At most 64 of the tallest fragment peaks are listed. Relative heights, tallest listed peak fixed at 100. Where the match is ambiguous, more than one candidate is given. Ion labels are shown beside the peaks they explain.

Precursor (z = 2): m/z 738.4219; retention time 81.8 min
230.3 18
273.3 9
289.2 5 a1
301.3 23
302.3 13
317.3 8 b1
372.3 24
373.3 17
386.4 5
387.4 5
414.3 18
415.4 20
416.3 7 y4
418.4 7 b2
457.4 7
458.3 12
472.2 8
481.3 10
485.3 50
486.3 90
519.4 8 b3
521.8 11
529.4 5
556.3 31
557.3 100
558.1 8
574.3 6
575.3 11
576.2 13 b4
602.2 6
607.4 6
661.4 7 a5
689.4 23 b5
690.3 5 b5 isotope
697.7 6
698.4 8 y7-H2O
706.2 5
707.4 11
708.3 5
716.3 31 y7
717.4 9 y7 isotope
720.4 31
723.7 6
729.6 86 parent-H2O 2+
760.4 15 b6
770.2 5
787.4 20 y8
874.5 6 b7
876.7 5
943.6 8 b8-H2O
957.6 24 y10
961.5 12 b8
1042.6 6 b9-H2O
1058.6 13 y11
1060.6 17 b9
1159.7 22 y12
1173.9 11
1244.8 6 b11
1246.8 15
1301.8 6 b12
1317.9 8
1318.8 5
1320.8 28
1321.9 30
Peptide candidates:
  (+229.16)-STTGIANSVLAGR - 99%
PTMs: a TMT 6/10/11-plex tag on the N-terminus; Calculated mass: 1474.8306 Da; Matched intensity: 35%; Bonds covered: 11 of 12; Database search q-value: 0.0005; From protein: Narbonolide/10-deoxymethynolide synthase PikA1 (PAPYR_8948, A0ABQ8U9J5); Observed mass: 1474.829 Da; Order not fixed by the main ion series: L10-A11

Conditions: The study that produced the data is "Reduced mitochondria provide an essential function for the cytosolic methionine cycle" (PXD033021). Sample species: Paratrimastix pyriformis. Experimental condition: material: cells; tmt channels: differential centrifugation subcellular fractions (LOPIT). The enzyme used for digestion was trypsin. Data were collected with CID fragmentation on Orbitrap Fusion. Low-resolution MS/MS; allow 0.5 m/z on fragment masses.